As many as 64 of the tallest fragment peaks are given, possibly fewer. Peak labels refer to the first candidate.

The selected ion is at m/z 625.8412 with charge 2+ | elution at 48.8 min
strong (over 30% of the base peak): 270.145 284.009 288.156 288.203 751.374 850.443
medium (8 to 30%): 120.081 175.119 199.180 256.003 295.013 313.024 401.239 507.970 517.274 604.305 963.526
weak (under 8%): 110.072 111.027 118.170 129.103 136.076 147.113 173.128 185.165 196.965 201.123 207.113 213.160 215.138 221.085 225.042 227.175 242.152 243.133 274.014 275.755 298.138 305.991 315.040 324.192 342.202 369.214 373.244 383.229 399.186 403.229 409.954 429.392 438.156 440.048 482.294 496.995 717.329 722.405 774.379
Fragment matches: 751.374 [y6], 270.145 [b3-H2O], 288.203 [y2], 850.443 [y7], 288.156 [b3], 604.305 [y5], 963.526 [y8], 199.180 [internal LL-CO], 401.239 [b4], 120.081 [imm. F], 517.274 [y4], 175.119 [y1], 185.165 [internal LV-CO], 227.175 [internal LL], 373.244 [a4], 201.123 [internal SL], 173.128 [internal SL-CO], 482.294 [b5-H2O], 383.229 [b4-H2O], 403.229 [y3], 213.160 [internal LV]
Match: SSLLVFSNDLR - very high, 99%
Formula: C55H91N15O18
Theoretical neutral mass: 1249.6667 Da
Precursor error: +1.0 ppm
Intensity explained: 71%
Source protein: Ret finger protein-like 4B (RFPL4B, Q6ZWI9)
Species: Homo sapiens

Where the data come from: Taxon: Homo sapiens. Peptides were fragmented with HCD.